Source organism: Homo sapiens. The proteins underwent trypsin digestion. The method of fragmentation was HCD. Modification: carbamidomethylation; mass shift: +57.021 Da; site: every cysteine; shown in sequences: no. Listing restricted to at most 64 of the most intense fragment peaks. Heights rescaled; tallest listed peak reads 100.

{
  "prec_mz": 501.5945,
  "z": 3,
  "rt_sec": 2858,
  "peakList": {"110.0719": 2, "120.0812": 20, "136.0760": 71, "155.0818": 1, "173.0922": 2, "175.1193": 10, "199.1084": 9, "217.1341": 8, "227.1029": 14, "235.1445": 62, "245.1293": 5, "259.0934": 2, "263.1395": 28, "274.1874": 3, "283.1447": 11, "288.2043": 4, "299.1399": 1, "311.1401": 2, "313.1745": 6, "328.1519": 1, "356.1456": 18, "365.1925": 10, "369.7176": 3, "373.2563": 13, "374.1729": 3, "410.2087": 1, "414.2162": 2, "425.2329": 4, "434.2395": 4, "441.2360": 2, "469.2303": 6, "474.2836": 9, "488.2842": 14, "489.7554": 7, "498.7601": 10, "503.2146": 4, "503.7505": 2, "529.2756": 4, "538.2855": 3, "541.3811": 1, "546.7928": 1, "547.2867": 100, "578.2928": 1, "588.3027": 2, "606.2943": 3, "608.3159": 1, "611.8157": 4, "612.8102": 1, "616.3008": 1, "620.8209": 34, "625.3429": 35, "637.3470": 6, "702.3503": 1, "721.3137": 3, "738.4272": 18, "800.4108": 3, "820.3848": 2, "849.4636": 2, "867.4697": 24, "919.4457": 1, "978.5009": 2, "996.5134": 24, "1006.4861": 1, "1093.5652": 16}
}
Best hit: VYFPEQ[+0.9840]IHDVVR [99%]
Formula: C70H103N17O20
Matched intensity: 92%
Bonds covered: 11 of 11
Protein's organism: Homo sapiens
Order not shown by the fragments: none
Peak assignments:
imm. H 110.0719
imm. F 120.0812
imm. Y 136.0760
y1 175.1193
internal-PE-CO 199.1084
internal-PE 227.1029
a2 235.1445
b2-H2O 245.1293
internal-EQ[+0.9840] 259.0934
b2 263.1395
y2 274.1874
internal-YF-CO 283.1447
internal-YF 311.1401
y5++ 313.1745
internal-PEQ[+0.9840] 356.1456
y9+++ 365.1925
y6++ 369.7176
y3 373.2563
internal-FPE 374.1729
b3 410.2087
y10+++ 414.2162
y7-H2O++ 425.2329
y7++ 434.2395
internal-PEQ[+0.9840]I 469.2303
y4 488.2842
y8-H2O++ 489.7554
y8++ 498.7601
internal-FPEQ[+0.9840] 503.2146
y9-H2O++ 538.2855
y9++ 547.2867
b10-H2O++ 606.2943
y5-NH3 608.3159
y10-H2O++ 611.8157
y10++ 620.8209
y5 625.3429
y11++ 702.3503
internal-PEQ[+0.9840]IHD 721.3137
y6 738.4272
y7-H2O 849.4636
y7 867.4697
y8-H2O 978.5009
y8 996.5134
y9 1093.5652